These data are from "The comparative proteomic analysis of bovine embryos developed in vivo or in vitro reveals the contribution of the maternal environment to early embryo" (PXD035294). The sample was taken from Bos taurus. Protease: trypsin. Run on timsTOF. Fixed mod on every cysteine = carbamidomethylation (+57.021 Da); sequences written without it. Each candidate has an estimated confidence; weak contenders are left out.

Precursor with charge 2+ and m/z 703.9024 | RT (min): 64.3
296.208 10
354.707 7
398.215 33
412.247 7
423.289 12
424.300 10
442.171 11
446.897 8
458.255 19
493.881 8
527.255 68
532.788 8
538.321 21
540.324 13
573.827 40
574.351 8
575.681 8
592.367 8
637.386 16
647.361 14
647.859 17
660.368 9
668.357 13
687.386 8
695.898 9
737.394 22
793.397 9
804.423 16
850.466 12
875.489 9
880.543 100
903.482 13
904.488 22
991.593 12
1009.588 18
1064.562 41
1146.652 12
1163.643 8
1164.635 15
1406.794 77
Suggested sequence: LFHEPLLVDVPK, probability 99%
Mods: none
Monoisotopic mass: 1405.7969 Da
Explained intensity: 70%
Cleavages seen: 9 of 11
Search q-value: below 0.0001
Neutral mass: 1405.790 Da
Matched peaks:
  398.215 b3+
  458.255 y4+
  527.255 b4+
  532.788 b9++
  538.321 int. PLLVD
  573.827 y10++
  637.386 int. PLLVDV
  647.361 y11++
  647.859 y11++ M+1
  737.394 b6+
  850.466 b7+
  880.543 y8+
  991.593 y9-H2O+
  1009.588 y9+
  1064.562 b9+
  1146.652 y10+
  1163.643 b10+
  1406.794 precursor+